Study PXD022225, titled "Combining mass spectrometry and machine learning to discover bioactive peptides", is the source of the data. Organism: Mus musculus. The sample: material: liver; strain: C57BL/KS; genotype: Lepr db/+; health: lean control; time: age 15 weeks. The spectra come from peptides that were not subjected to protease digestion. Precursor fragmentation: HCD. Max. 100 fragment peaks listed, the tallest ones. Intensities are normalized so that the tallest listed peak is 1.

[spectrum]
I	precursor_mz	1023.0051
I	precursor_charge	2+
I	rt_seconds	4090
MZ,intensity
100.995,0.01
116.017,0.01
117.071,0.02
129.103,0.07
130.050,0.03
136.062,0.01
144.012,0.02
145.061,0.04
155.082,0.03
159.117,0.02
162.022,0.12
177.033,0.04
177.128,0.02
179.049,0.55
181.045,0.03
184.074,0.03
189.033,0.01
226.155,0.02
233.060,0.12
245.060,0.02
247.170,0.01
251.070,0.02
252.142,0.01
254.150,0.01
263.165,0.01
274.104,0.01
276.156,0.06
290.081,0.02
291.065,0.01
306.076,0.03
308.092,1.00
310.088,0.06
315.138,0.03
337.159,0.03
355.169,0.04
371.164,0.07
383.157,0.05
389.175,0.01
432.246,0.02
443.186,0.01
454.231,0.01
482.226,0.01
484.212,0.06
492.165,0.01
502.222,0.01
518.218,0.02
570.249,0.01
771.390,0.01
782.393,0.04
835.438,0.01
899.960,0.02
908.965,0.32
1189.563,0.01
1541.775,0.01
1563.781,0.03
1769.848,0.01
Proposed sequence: [Acetyl]-ADPGVPGRYESGTGNLGVKE 90%
Modifications: acetylation on the N-terminus; Formula: C87H137N25O32; Precursor mass error: +4.6 ppm; Bond coverage: 5 of 19
Matched peaks: y18 2+ (908.965), y2 (276.156), b4 (383.157), y15 2+ (782.393), y1-H2O (130.050), y15 (1563.781), y4 (432.246), y18-H2O 2+ (899.960), b5 (482.226), b18 (1769.848), a5 (454.231)